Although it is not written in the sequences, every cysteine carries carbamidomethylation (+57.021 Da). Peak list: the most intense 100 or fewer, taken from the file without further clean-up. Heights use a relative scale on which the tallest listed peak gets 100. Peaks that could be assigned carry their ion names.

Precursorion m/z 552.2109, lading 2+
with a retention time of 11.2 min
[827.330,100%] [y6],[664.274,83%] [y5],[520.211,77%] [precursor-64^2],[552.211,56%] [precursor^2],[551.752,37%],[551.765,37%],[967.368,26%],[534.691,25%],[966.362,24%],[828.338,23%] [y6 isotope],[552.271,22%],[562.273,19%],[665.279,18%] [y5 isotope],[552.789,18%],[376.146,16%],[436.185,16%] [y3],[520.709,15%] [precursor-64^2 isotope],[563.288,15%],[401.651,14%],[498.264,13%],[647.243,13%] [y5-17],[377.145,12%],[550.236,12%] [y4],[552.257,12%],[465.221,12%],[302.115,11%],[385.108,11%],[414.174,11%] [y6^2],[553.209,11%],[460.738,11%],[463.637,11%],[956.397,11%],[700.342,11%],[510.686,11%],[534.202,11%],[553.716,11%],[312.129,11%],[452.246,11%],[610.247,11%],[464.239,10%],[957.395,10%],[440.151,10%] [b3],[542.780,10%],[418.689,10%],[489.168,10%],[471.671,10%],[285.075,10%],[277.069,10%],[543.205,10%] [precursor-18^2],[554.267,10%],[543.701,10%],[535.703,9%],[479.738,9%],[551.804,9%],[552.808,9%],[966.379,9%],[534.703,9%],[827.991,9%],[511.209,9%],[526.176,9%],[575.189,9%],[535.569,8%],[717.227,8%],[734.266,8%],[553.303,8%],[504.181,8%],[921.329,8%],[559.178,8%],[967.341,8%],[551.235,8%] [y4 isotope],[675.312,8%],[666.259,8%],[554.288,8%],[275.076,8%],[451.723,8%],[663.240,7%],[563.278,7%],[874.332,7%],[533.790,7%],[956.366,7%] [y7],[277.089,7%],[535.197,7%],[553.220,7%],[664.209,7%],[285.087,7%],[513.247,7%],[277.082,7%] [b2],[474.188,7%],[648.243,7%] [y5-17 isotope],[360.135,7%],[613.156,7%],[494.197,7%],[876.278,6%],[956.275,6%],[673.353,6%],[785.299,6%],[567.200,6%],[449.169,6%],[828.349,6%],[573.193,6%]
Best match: M[Oxidation]EYNNCEK
Confidence: 99%
Alternative assignments: n/a
Molecular formula: C43H66N12O18S2; Theoretical neutral mass: 1102.4059 Da; Explained intensity: 35%; Bonds covered: 5 of 7; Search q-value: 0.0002; Source protein: FAD-binding PCMH-type domain-containing protein (NEF87_004856, A0ABY6I174); Protein positions: 1-8; Protein's organism: Candidatus Lokiarchaeum; Observed mass: 1102.407 Da

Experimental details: The sample was sourced from Candidatus Lokiarchaeum ossiferum. Conditions of this sample: material: formaldehyde-crosslinked cell lysate; treatment: IgG beads (control); extract: immunoprecipitation, on-bead digest. enzyme=trypsin. For these measurements the instrument was timsTOF HT.